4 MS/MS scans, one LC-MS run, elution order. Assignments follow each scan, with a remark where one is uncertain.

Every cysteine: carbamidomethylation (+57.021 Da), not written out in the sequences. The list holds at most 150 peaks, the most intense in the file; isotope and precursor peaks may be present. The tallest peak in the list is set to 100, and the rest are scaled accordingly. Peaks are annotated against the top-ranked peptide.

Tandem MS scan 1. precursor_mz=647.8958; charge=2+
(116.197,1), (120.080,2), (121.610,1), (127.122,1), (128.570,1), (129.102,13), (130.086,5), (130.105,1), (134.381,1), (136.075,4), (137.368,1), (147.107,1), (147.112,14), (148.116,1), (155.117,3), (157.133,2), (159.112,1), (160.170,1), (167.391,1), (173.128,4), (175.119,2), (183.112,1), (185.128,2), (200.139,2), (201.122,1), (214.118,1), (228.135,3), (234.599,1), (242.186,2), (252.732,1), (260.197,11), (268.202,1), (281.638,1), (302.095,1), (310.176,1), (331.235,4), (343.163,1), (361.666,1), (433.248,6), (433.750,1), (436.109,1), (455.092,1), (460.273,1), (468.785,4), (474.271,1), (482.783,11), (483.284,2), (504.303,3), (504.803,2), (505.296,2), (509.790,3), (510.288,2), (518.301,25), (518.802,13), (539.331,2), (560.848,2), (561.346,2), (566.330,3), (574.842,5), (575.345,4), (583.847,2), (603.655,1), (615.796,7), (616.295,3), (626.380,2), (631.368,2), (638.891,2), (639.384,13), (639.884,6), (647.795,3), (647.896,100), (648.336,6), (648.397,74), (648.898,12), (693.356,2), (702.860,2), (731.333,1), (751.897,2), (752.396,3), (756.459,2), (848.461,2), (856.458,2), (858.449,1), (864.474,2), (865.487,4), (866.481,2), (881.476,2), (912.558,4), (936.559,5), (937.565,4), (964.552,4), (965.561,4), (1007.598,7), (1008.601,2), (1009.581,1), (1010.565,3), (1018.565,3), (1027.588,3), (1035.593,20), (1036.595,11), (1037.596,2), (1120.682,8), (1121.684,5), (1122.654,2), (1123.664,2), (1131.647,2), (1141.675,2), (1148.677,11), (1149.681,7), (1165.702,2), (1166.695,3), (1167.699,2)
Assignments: 147.112 y1 +K | 260.197 y2 +L | 331.235 y3 +A | 756.459 y7 | 912.558 y8 +R | 1027.588 y9 +D | 155.117 b1 +(+26)-K | 268.202 b2 +L | 539.331 b4 +DR | 865.487 b7 +PTQ | 433.248 b7++ | 964.552 b8 +V | 482.783 b8++ | 1035.593 b9 +A | 518.301 b9++ | 1148.677 b10 +L | 574.842 b10++ | 129.102 y1-H2O | 130.086 y1-NH3 | 242.186 y2-H2O | 1009.581 y9-H2O | 1010.565 y9-NH3 | 505.296 y9-H2O++ | 1122.654 y10-H2O | 848.461 b7-NH3 | 474.271 b8-NH3++ | 1018.565 b9-NH3 | 509.790 b9-NH3++ | 1131.647 b10-NH3 | 566.330 b10-NH3++ | 127.122 a1 | 936.559 a8 | 1007.598 a9 | 1120.682 a10 | 638.891 prec-H2O++ | 639.384 prec-NH3++ | 647.896 prec++ | 157.133 internal AL-CO | 185.128 internal AL | 200.139 internal QV-CO | 228.135 internal QV | 130.105 y1-H2O iso1 | 148.116 y1 iso1 | 433.750 b7++ iso1 | 483.284 b8++ iso1 | 510.288 b9-NH3++ iso1 | 518.802 b9++ iso1 | 575.345 b10++ iso1 | 639.884 prec-NH3++ iso1 | 648.397 prec++ iso1 | 648.898 prec++ iso2 | 937.565 a8 iso1 | 965.561 b8 iso1 | 1008.601 a9 iso1 | 1036.595 b9 iso1 | 1037.596 b9 iso2 | 1121.684 a10 iso1 | 1123.664 y10-H2O iso1 | 1149.681 b10 iso1
Ranking:
#1 (+26)-KLDRPTQVALK	0.30

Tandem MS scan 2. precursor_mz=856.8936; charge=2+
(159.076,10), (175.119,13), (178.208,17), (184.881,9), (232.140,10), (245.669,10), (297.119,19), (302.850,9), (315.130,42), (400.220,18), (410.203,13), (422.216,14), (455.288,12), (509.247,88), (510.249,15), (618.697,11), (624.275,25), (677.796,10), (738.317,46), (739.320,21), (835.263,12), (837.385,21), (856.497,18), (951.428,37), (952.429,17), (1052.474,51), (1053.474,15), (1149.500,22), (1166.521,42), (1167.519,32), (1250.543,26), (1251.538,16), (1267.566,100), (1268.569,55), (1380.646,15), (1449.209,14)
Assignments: 175.119 y1 +R | 232.140 y2 +G | 422.216 y3 +W(kyn) | 509.247 y4 +S | 624.275 y5 +D | 738.317 y6 +N | 837.385 y7 +V | 951.428 y8 +N | 1052.474 y9 +T | 1166.521 y10 +N | 1267.566 y11 +T | 1380.646 y12 +I | 159.076 b2 +GT | 1149.500 y10-NH3 | 1250.543 y11-NH3 | 315.130 b4-H2O | 510.249 y4 iso1 | 739.320 y6 iso1 | 952.429 y8 iso1 | 1053.474 y9 iso1 | 1167.519 y10 iso1 | 1251.538 y11-NH3 iso1 | 1268.569 y11 iso1
Ranking:
#1 GTSSITNTNVNDSW(kyn)GR	0.90
Monoisotopic mass: 1711.7762 Da
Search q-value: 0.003
Order not shown by the fragments: G1-T2

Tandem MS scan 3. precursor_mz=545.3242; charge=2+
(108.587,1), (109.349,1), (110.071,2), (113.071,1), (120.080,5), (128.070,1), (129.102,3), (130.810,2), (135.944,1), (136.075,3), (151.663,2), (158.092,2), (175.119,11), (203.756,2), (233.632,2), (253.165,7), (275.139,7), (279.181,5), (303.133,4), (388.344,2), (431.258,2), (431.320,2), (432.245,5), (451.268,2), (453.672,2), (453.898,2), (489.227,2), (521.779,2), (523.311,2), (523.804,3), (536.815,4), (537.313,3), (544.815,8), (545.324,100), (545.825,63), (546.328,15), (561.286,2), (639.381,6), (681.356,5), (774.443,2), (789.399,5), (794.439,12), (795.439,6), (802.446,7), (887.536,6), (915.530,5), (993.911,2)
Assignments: 175.119 y1 +R | 451.268 y3 +YI | 681.356 y5 +TE | 794.439 y6 +I | 639.381 b5 | 802.446 b6 +Y | 915.530 b7 +I | 158.092 y1-NH3 | 279.181 b2-NH3 | 887.536 a7 | 536.815 prec-NH3++ | 545.324 prec++ | 136.075 imm Y | 537.313 prec-NH3++ iso1 | 545.825 prec++ iso1 | 546.328 prec++ iso2 | 795.439 y6 iso1
Ranking:
#1 (+26)-IRITEYIR	0.80

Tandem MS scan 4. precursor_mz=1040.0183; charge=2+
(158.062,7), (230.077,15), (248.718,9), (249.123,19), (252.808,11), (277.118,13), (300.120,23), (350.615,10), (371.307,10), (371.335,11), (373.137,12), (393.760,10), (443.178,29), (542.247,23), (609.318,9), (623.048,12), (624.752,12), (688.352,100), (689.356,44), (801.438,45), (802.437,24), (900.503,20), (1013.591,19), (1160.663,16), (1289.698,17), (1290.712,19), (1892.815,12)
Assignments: no ion series assigned
Ranking: unidentified

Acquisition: Taxonomy: Flavobacterium johnsoniae UW101. Conditions of this sample: strain: UW101; extract: SDS-PAGE gel bands, trypsin digest. Proteins were subjected to digestion with trypsin. What were the spectra measured on? Orbitrap Fusion Lumos.